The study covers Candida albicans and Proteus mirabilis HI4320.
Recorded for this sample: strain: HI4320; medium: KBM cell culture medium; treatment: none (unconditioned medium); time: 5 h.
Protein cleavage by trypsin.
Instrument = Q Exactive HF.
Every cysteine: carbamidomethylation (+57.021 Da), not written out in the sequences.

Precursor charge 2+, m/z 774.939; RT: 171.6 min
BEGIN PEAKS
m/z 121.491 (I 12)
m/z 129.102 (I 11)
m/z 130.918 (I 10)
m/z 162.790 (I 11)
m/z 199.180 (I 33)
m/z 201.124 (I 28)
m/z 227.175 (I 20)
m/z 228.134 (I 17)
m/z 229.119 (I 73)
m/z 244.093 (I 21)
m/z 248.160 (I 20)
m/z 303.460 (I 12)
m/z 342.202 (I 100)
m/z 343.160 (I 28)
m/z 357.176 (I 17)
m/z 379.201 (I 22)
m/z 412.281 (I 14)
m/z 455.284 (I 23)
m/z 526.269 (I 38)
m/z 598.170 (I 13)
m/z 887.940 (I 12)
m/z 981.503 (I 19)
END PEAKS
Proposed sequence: LDLLIVQDIFMTK
Confidence: near certain, 99%
Lower-ranked matches: -
PTMs: none; Formula: C72H121N15O20S; Theoretical neutral mass: 1547.8633 Da; Explained intensity: 85%; Bond coverage: 7 of 12; Measured neutral mass: 1547.863 Da; Residues whose order the peaks leave open: L1-D2, V6-I9, T12-K13
Peak labels:
m/z 129.102: y1-H2O
m/z 199.180: int LL-CO
m/z 201.124: a2
m/z 227.175: int LL
m/z 228.134: int VQ
m/z 229.119: b2
m/z 244.093: int QD
m/z 248.160: y2
m/z 342.202: b3
m/z 343.160: int VQD
m/z 357.176: int QDI
m/z 379.201: y3
m/z 455.284: b4
m/z 526.269: y4
m/z 981.503: y8